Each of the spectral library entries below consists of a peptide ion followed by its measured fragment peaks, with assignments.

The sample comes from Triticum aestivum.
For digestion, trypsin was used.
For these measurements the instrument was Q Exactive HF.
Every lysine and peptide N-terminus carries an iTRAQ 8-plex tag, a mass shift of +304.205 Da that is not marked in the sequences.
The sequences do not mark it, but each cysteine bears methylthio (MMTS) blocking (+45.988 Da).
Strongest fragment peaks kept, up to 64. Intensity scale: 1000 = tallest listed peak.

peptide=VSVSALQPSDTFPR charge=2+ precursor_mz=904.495
520.286: 1000 <y4+>, 1404.707: 865 <y13+>, 404.277: 773 <b1+>
1503.778: 667, 819.398: 505 <y7+>, 1218.608: 445 <y11+>
255.144: 344 <y2-NH3+>, 208.873: 304, 491.307: 286 <b2+>
1060.543: 212 <y9+>, 1131.573: 206 <y10+>, 376.281: 205 <a1+>
748.445: 196 <b5+>, 861.530: 193 <b6+>, 141.093: 188
305.209: 186 <intact tag>, 989.587: 186 <b7+>, 473.299: 185 <b2-H2O+>
1317.678: 179 <y12+>, 201.183: 176, 272.171: 176 <y2+>
677.406: 157 <b4+>, 947.453: 145 <y8+>, 572.368: 144 <b3-H2O+>
1589.789: 140, 203.184: 135, 143.100: 127
219.194: 121, 730.439: 118 <b5-H2O+>, 145.100: 116
300.118: 114 <int(PSD)>, 1288.702: 112 <b10+>, 145.109: 106
175.119: 97 <y1+>, 419.240: 91 <y3+>, 562.383: 91 <a3+>
304.225: 86, 383.155: 86, 463.311: 85 <a2+>
147.108: 84, 590.381: 83 <b3+>, 1663.877: 75
930.429: 74 <y8-NH3+>, 201.175: 68, 141.102: 66
802.368: 66 <y7-NH3+>, 327.166: 65, 895.486: 58 <precursor-H2O++>
1665.888: 57, 1666.866: 56, 212.139: 55
1661.871: 54, 140.081: 54, 476.262: 54
520.243: 53, 221.193: 53, 103.811: 52
1305.384: 51, 124.995: 51, 660.404: 51
846.498: 51, 433.201: 51, 797.713: 51
878.562: 50
ID confidence: 0.99